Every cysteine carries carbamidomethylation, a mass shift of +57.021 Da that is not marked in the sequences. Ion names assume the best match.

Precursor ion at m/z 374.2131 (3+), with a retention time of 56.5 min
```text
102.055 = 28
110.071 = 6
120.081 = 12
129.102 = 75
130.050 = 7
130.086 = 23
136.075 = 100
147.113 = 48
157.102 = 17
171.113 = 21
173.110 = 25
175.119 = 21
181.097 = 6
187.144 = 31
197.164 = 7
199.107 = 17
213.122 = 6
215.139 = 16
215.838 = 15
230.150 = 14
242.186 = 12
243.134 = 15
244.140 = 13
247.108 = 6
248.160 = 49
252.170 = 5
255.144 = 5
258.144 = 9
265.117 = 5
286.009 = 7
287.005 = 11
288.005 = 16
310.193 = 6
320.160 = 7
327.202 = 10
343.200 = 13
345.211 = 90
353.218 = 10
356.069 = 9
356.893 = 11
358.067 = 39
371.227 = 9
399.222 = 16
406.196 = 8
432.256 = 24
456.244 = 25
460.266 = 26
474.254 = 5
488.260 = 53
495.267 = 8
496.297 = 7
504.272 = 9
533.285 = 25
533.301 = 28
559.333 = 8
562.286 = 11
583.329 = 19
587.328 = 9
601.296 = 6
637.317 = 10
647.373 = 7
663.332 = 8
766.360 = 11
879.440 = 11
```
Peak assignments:
y1 +K: 147.11
y2 +T: 248.16
y3 +P: 345.21
y3++: 173.11
y4 +E: 474.25
y5 +Y: 637.32
y6 +E: 766.36
y7 +L: 879.44
y8++ +K: 504.27
b2 +IK: 242.19
b5 +LEY: 647.37
y1-H2O: 129.10
y1-NH3: 130.09
y2-H2O: 230.15
y3-H2O: 327.20
y4-H2O: 456.24
y8-H2O++: 495.27
internal-KLE-H2O: 353.22
internal-KLE: 371.23
internal-LEY: 406.20
imm(E): 102.06
imm(Y): 136.08
Proposed peptides:
1. IKLEYEPTK (near certain, 99%)
Modified residues: none
Molecular formula: C52H85N11O16
Calculated mass: 1119.6176 Da
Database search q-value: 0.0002
Precursor neutral mass: 1119.617 Da
Order taken from the database: none
Another precursor seems to contribute: RSPFVTSGIR, 3+, precursor 373.88. Ions: y1 175.12, b2 244.14, y4 432.26, b4 488.26, y5 533.30, b5 587.33

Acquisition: The sample material stems from Nautilia sp. PV-1. Conditions of this sample: strain: PV-1; material: cells; genome: NZ_CP026530. Protease used: trypsin. Measurements were performed with Q Exactive HF as the instrument.